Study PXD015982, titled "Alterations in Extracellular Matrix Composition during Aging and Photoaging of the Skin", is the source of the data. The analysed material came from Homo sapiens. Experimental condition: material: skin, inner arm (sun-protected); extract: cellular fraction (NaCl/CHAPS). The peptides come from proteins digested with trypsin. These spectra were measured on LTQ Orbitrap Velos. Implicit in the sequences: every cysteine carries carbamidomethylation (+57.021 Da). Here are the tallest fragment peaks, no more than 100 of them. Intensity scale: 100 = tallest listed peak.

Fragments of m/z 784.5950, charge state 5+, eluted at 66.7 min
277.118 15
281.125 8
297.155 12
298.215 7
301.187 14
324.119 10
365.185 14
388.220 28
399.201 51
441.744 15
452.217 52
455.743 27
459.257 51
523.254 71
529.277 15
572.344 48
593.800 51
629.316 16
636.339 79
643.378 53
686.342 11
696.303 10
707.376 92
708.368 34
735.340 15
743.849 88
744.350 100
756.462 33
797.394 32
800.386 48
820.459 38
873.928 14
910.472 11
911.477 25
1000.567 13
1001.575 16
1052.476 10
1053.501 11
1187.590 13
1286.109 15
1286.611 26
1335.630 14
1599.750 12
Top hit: YGVKPHDIFEANDLFENTNHTQVQSTLLALASM(+15.99)AK
ID confidence: confident, 99%
Molecular formula: C173H268N46O56S
Calculated monoisotopic mass: 3917.9258 Da
Mass error: +3.3 ppm
Share of listed intensity explained: 86%
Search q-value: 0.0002
Source protein: Calponin-1 (CNN1, P51911)
Assignments: 277.118 internal FE, 298.215 internal LLA, 301.187 y3-CH4SO, 365.185 y3, 388.220 y4-CH4SO, 399.201 b7++, 452.217 y4, 455.743 b8++, 459.257 y5-CH4SO, 523.254 y5, 529.277 b9++, 572.344 y6-CH4SO, 593.800 b10++, 629.316 b11++, 636.339 y6, 643.378 y7-CH4SO, 686.342 b12++, 707.376 y7, 735.340 b13-NH3++, 743.849 b13++, 744.350 b13++ isotope, 756.462 y8-CH4SO, 797.394 b7, 800.386 b14++, 820.459 y8, 873.928 b15++, 910.472 b8, 1286.109 b22++, 1286.611 b22++ isotope, 1335.630 b23++